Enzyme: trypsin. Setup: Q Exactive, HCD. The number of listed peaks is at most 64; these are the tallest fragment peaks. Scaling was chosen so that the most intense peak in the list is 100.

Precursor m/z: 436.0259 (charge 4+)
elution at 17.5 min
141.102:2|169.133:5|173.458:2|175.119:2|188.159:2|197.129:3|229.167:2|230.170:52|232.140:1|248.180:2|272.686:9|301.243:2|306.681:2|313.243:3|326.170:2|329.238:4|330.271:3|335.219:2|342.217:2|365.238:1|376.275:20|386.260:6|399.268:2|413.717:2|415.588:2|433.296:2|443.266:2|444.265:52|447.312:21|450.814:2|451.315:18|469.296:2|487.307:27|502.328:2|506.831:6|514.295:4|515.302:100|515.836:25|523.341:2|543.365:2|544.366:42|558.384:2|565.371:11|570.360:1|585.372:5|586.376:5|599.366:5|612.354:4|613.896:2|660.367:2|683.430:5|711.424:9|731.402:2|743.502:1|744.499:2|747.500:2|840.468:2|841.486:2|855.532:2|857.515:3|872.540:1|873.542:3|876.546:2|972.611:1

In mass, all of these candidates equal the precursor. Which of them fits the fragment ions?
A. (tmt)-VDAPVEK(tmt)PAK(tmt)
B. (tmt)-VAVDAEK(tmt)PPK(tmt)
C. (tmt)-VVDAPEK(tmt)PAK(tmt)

Best fit: A

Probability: 0.99
Assigned peaks: 376.275 is y1, 447.312 is y2, 544.366 is y3, 272.686 is y3^2+, 451.315 is y4^2+, 515.836 is y5^2+, 565.371 is y6^2+, 613.896 is y7^2+, 329.238 is b1, 444.265 is b2, 515.302 is b3, 612.354 is b4, 711.424 is b5, 840.468 is b6, 599.366 is b7^2+, 506.831 is y5-18^2+, 301.243 is a1, 487.307 is a3, 683.430 is a5, 169.133 is internal PV-28, 197.129 is internal PV, 326.170 is internal PVE, 586.376 is internal VEK(tmt), 230.170 is tag ion